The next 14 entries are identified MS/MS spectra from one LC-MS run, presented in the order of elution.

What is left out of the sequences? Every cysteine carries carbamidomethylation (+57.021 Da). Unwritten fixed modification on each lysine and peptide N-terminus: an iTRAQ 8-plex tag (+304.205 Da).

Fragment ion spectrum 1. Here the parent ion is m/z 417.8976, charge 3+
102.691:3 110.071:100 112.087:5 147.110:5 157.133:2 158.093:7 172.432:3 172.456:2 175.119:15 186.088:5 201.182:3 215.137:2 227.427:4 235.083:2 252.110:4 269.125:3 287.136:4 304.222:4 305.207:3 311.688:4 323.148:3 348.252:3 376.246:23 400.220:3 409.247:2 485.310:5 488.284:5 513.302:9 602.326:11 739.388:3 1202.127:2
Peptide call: AHHNALER
Confidence in the match: confident, 98%
Also possible: -
Formula: C46[13C]7H86N19[15N]O15; Precursor error: -6.1 ppm; Matched intensity: 82%; Species: Capra hircus; Precursor neutral mass: 1250.671 Da
Marked peaks:
175.12  y1
488.28  y4
602.33  y5
739.39  y6
376.25  b1
513.30  b2
158.09  y1-NH3
287.14  y2-NH3
400.22  y3-NH3
348.25  a1
485.31  a2
186.09  internal NA
252.11  internal HN
323.15  internal HNA
110.07  imm(H)
112.09  imm(R-NH3)

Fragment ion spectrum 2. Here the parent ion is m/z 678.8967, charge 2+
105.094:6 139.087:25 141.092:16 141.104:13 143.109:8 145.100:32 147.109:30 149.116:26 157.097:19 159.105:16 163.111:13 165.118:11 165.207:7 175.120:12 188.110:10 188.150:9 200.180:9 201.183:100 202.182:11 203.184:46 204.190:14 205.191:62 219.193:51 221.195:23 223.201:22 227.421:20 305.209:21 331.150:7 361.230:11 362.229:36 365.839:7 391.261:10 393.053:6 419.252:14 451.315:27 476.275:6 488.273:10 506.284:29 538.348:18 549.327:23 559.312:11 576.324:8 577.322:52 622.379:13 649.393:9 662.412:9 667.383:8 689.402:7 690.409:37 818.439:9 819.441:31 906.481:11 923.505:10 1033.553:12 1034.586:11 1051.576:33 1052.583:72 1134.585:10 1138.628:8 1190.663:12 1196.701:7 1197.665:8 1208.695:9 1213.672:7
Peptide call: GGSALESK
Confidence in the match: confident, 99%
Also possible: -
Formula: C44[13C]14H101N15[15N]2O19; Precursor error: -6.0 ppm; Matched intensity: 28%; Precursor neutral mass: 1355.779 Da
Marked peaks:
451.32  y1
538.35  y2
667.38  y3
362.23  b1
419.25  b2
506.28  b3
577.32  b4
690.41  b5
819.44  b6
906.48  b7
488.27  b3-H2O
559.31  b4-H2O
391.26  a2
549.33  a4
662.41  a5
305.21  tag ion

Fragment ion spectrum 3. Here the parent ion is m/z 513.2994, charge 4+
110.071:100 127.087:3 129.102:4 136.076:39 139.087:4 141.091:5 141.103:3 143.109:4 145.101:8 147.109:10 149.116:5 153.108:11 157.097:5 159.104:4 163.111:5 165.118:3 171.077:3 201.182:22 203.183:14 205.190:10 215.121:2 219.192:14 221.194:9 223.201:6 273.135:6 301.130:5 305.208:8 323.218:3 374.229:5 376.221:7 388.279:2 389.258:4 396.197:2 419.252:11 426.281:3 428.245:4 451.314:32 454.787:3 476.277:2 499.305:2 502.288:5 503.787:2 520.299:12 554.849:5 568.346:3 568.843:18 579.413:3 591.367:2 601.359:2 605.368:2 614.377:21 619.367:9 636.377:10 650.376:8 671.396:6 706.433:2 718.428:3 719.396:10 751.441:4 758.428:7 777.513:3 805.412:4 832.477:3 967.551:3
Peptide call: NKGDLYHYK
Confidence in the match: confident, 99%
Also possible: -
Formula: C73[13C]21H148N23[15N]3O24; Precursor error: -4.4 ppm; Matched intensity: 50%; Precursor neutral mass: 2049.168 Da
Marked peaks:
451.31  y1
614.38  y2
751.44  y3
376.22  y3++
419.25  b1
426.28  b2++
454.79  b3++
568.84  b5++
650.38  b6++
503.79  b4-NH3++
273.14  internal YH-CO
301.13  internal YH
110.07  imm(H)
136.08  imm(Y)
305.21  tag ion

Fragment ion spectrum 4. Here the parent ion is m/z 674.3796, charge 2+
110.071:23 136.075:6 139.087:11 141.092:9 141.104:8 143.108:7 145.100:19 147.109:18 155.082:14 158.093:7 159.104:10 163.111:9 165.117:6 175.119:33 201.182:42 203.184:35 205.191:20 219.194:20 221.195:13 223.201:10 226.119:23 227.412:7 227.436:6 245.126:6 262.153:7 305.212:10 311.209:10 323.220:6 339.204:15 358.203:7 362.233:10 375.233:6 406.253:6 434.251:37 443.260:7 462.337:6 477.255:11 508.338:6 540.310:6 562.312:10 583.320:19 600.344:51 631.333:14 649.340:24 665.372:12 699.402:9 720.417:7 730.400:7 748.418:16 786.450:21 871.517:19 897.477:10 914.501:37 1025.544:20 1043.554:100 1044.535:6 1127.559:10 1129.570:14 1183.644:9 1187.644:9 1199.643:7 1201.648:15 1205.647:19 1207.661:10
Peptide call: EQSVPGALSR
Confidence in the match: confident, 99%
Also possible: -
Formula: C50[13C]7H98N17[15N]O19; Precursor error: -1.1 ppm; Matched intensity: 40%; Precursor neutral mass: 1346.745 Da
Marked peaks:
175.12  y1
262.15  y2
375.23  y3
600.34  y6
699.40  y7
786.45  y8
914.50  y9
434.25  b1
562.31  b2
649.34  b3
748.42  b4
158.09  y1-NH3
245.13  y2-NH3
358.20  y3-NH3
583.32  y6-NH3
897.48  y9-NH3
631.33  b3-H2O
730.40  b4-H2O
406.25  a1
720.42  a4
665.37  precursor-H2O++
226.12  internal PGA
339.20  internal PGAL
305.21  tag ion

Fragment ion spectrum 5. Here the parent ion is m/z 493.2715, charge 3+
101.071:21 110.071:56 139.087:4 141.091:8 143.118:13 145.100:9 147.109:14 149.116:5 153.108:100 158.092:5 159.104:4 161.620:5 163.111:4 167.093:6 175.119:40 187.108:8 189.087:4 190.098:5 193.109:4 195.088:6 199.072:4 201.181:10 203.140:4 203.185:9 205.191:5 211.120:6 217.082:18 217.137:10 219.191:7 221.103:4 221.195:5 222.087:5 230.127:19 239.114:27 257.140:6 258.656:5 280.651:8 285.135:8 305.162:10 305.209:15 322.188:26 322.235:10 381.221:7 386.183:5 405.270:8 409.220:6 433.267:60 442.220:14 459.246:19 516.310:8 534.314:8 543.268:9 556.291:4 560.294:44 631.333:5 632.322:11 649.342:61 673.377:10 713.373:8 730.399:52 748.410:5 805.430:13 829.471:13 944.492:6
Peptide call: QTDVGITHFR
Confidence in the match: confident, 99%
Also possible: -
Formula: C58[13C]7H104N19[15N]O19; Precursor error: -4.4 ppm; Matched intensity: 68%; Precursor neutral mass: 1476.793 Da
Marked peaks:
175.12  y1
322.19  y2
459.25  y3
230.13  y3++
560.29  y4
280.65  y4++
673.38  y5
730.40  y6
829.47  y7
944.49  y8
433.27  b1
534.31  b2
649.34  b3
748.41  b4
805.43  b5
158.09  y1-NH3
305.16  y2-NH3
442.22  y3-NH3
543.27  y4-NH3
713.37  y6-NH3
516.31  b2-H2O
631.33  b3-H2O
632.32  b3-NH3
405.27  a1
189.09  internal TD-CO
199.07  internal TD-H2O
211.12  internal TH-CO
217.08  internal TD
221.10  internal TH-H2O
239.11  internal TH
257.14  internal HF-CO
285.14  internal HF
386.18  internal THF
409.22  internal GITH
101.07  imm(Q)
110.07  imm(H)

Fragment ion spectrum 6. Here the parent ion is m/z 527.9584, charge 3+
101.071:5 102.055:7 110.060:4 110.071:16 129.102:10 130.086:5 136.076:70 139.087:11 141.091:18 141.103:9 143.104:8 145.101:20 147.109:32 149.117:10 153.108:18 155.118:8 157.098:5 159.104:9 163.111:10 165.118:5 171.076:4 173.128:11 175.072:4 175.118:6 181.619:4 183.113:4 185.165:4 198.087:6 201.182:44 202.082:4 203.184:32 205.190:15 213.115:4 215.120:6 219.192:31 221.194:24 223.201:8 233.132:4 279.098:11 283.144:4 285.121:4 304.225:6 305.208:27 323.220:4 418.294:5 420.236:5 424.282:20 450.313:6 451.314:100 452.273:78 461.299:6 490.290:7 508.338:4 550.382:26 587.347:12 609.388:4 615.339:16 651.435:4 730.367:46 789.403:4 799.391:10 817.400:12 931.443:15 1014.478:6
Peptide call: FYDSNTVK
Confidence in the match: confident, 99%
Also possible: -
Formula: C58[13C]14H112N16[15N]2O21; Precursor error: -8.0 ppm; Matched intensity: 49%; Precursor neutral mass: 1580.853 Da
Marked peaks:
451.31  y1
550.38  y2
651.44  y3
452.27  b1
615.34  b2
730.37  b3
817.40  b4
931.44  b5
799.39  b4-H2O
1014.48  b6-H2O
424.28  a1
587.35  a2
789.40  a4
202.08  internal SN
279.10  internal YD
136.08  imm(Y)
305.21  tag ion

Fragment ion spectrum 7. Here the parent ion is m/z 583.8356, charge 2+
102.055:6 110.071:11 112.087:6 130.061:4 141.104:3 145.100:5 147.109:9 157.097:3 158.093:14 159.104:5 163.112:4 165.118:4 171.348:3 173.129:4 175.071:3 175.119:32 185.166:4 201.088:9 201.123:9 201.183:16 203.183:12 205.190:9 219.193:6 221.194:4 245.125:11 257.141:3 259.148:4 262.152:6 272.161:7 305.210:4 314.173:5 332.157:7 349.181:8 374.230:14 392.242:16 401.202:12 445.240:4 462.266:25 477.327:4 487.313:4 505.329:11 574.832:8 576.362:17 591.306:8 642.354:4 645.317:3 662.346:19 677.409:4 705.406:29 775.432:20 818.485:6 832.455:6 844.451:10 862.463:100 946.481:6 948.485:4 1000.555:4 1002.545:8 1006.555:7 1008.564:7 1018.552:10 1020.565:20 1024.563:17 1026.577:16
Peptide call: SLAELSSR
Confidence in the match: confident, 99%
Also possible: -
Formula: C42[13C]7H87N14[15N]O17; Precursor error: -3.7 ppm; Matched intensity: 43%; Precursor neutral mass: 1165.657 Da
Marked peaks:
175.12  y1
262.15  y2
349.18  y3
462.27  y4
591.31  y5
662.35  y6
775.43  y7
392.24  b1
505.33  b2
576.36  b3
705.41  b4
818.49  b5
158.09  y1-NH3
245.13  y2-NH3
332.16  y3-NH3
445.24  y4-NH3
645.32  y6-NH3
487.31  b2-H2O
477.33  a2
677.41  a4
574.83  precursor-H2O++
401.20  internal AELS
102.06  imm(E)
112.09  imm(R-NH3)
305.21  tag ion

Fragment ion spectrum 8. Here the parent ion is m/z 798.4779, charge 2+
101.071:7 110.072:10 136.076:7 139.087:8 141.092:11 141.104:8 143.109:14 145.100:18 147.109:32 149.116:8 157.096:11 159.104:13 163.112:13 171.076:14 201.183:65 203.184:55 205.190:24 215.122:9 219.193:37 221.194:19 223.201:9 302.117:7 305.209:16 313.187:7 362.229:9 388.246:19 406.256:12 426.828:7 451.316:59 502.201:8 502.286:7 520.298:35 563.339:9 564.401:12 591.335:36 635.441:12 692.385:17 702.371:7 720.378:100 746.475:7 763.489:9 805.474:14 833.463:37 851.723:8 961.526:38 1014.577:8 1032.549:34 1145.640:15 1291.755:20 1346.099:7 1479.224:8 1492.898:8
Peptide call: TNAEIQAIK
Confidence in the match: confident, 99%
Also possible: -
Formula: C56[13C]14H122N18[15N]2O21; Precursor error: -5.7 ppm; Matched intensity: 48%; Precursor neutral mass: 1594.941 Da
Marked peaks:
451.32  y1
564.40  y2
635.44  y3
763.49  y4
406.26  b1
520.30  b2
591.34  b3
720.38  b4
833.46  b5
961.53  b6
1032.55  b7
1145.64  b8
746.48  y4-NH3
502.29  b2-H2O
702.37  b4-H2O
563.34  a3
692.39  a4
313.19  internal IQA
101.07  imm(Q)
305.21  tag ion

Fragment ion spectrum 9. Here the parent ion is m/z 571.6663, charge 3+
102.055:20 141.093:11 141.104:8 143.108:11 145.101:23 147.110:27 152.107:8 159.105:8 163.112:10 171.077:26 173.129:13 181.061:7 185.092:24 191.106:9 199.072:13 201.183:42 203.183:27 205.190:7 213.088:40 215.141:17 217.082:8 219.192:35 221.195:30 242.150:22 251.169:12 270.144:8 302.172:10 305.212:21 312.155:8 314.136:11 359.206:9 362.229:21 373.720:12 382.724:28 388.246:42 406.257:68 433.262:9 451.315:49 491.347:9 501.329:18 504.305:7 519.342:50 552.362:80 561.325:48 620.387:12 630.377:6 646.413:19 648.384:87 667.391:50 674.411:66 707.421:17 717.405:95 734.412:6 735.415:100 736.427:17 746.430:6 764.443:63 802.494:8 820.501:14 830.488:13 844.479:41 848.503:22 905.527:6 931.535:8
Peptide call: TLESLTPDTK
Confidence in the match: confident, 99%
Also possible: -
Formula: C61[13C]14H129N17[15N]2O25; Precursor error: -2.7 ppm; Matched intensity: 58%; Species: Capra hircus; Precursor neutral mass: 1711.977 Da
Marked peaks:
451.32  y1
552.36  y2
667.39  y3
764.44  y4
382.72  y4++
406.26  b1
519.34  b2
648.38  b3
735.42  b4
848.50  b5
746.43  y4-H2O
373.72  y4-H2O++
501.33  b2-H2O
630.38  b3-H2O
717.41  b4-H2O
830.49  b5-H2O
931.54  b6-H2O
491.35  a2
620.39  a3
707.42  a4
820.50  a5
185.09  internal PD-CO
199.07  internal ES-H2O
213.09  internal PD
217.08  internal ES
302.17  internal SLT
102.06  imm(E)
305.21  tag ion

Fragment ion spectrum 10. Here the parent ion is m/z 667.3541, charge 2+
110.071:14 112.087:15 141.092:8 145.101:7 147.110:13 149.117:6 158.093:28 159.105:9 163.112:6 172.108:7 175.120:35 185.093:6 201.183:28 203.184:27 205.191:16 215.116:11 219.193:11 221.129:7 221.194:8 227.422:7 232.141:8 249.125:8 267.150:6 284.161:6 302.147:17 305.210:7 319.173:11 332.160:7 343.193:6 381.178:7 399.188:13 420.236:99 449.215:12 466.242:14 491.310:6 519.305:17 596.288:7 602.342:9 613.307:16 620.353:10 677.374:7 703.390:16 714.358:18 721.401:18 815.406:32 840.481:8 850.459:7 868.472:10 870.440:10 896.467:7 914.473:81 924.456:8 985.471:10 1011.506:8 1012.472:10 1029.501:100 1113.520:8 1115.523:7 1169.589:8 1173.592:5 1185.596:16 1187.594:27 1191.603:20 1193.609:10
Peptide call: DVTTFFSGR
Confidence in the match: confident, 99%
Also possible: -
Formula: C53[13C]7H92N15[15N]O18; Precursor error: -3.3 ppm; Matched intensity: 52%; Precursor neutral mass: 1332.694 Da
Marked peaks:
175.12  y1
232.14  y2
319.17  y3
466.24  y4
613.31  y5
714.36  y6
815.41  y7
914.47  y8
420.24  b1
519.31  b2
620.35  b3
721.40  b4
868.47  b5
158.09  y1-NH3
215.12  y2-NH3
302.15  y3-NH3
449.22  y4-NH3
596.29  y5-NH3
896.47  y8-H2O
602.34  b3-H2O
703.39  b4-H2O
850.46  b5-H2O
491.31  a2
840.48  a5
221.13  internal TF-CO
249.13  internal TF
112.09  imm(R-NH3)

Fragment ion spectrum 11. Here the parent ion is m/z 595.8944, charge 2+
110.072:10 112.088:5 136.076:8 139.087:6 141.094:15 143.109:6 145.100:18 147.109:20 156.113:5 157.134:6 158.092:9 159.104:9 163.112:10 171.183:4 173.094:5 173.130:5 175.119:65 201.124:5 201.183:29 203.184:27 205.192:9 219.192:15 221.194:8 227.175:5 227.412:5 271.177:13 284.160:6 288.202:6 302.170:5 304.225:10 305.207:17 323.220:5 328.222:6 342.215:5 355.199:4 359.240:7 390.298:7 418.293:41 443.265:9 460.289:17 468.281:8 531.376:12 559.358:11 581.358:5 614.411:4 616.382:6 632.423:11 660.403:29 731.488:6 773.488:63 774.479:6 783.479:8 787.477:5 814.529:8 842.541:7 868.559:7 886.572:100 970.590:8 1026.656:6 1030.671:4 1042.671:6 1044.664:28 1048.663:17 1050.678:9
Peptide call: ILTVTAIR
Confidence in the match: confident, 99%
Also possible: -
Formula: C47[13C]7H99N14[15N]O14; Precursor error: +3.5 ppm; Matched intensity: 40%; Precursor neutral mass: 1189.774 Da
Marked peaks:
175.12  y1
288.20  y2
359.24  y3
460.29  y4
559.36  y5
660.40  y6
773.49  y7
418.29  b1
531.38  b2
632.42  b3
731.49  b4
158.09  y1-NH3
271.18  y2-NH3
342.22  y3-NH3
443.27  y4-NH3
614.41  b3-H2O
814.53  b5-H2O
390.30  a1
284.16  internal TVT-H2O
302.17  internal TVT
112.09  imm(R-NH3)

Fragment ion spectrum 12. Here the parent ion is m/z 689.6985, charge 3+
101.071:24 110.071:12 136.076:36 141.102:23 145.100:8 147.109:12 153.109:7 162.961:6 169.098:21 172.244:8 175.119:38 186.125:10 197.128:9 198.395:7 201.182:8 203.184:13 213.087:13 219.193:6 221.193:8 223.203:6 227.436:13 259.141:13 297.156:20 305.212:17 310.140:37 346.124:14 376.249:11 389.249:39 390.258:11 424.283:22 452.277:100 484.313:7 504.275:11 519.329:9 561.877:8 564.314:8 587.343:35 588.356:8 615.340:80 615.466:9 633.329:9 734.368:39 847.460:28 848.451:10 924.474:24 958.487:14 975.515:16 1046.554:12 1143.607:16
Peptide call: FYPPDPAQLTEDITR
Confidence in the match: probable, 90%
Also possible: -
Formula: C87[13C]7H143N22[15N]O29; Precursor error: +5.3 ppm; Matched intensity: 78%; Precursor neutral mass: 2066.074 Da
Marked peaks:
175.12  y1
389.25  y3
504.28  y4
633.33  y5
734.37  y6
847.46  y7
975.52  y8
1046.55  y9
1143.61  y10
452.28  b1
615.34  b2
924.47  b5
259.14  y2-NH3
186.13  y3-H2O++
958.49  y8-NH3
424.28  a1
587.34  a2
141.10  internal PA-CO
169.10  internal PA
213.09  internal PD
297.16  internal PAQ
310.14  internal PPD
346.12  internal TED
101.07  imm(Q)
136.08  imm(Y)
305.21  tag ion

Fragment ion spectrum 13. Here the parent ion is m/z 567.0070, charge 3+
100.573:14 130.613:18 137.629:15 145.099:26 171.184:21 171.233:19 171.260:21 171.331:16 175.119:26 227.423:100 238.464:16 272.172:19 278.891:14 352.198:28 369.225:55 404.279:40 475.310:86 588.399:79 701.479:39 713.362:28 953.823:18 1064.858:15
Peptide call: VALLLTASQEPPR
Confidence in the match: confident, 99%
Also possible: -
Formula: C69[13C]7H131N20[15N]O22; Precursor error: +0.5 ppm; Matched intensity: 56%; Precursor neutral mass: 1697.999 Da
Marked peaks:
175.12  y1
272.17  y2
369.23  y3
713.36  y6
404.28  b1
475.31  b2
588.40  b3
701.48  b4
352.20  y3-NH3

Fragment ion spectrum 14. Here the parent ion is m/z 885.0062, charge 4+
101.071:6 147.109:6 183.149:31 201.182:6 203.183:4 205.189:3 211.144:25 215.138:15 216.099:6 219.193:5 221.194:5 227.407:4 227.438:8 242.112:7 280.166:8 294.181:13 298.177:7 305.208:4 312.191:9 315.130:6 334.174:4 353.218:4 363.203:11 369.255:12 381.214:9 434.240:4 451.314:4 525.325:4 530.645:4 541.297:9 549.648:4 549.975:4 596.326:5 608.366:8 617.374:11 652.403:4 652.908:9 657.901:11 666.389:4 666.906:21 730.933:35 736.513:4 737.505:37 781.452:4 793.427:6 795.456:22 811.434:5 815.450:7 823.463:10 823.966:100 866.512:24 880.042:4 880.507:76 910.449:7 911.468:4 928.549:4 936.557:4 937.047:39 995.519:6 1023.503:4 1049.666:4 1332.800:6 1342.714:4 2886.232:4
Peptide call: KPTGGPSVQEGLLPISTAAPLTLGNSQVVP
Confidence in the match: probable, 90%
Also possible: -
Formula: C144[13C]14H266N40[15N]2O48; Precursor error: -3.3 ppm; Matched intensity: 73%; Species: Capra hircus; Precursor neutral mass: 3535.996 Da
Marked peaks:
215.14  y2
737.51  b1
369.26  b1++
1049.67  b5
525.33  b5++
617.37  b7++
1332.80  b8
666.91  b8++
730.93  b9++
795.46  b10++
823.97  b11++
880.51  b12++
937.05  b13++
608.37  b7-H2O++
657.90  b8-H2O++
815.45  b11-NH3++
928.55  b13-NH3++
183.15  internal LP-CO
211.14  internal LP
216.10  internal SQ
242.11  internal GPS
280.17  internal PIS-H2O
294.18  internal PLT-H2O
298.18  internal PIS
312.19  internal PLT
315.13  internal QEG
353.22  internal AAPL
541.30  internal PISTAA
101.07  imm(Q)

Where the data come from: Sample: Capra hircus. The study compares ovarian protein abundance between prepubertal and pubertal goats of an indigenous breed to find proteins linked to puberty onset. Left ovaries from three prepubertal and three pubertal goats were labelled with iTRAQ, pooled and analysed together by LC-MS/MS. Sample conditions: strain: Anhui white goat; material: ovary; itraq mix: prepubertal and pubertal ovaries. The peptides result from digestion with trypsin. Spectrometer: Q Exactive HF.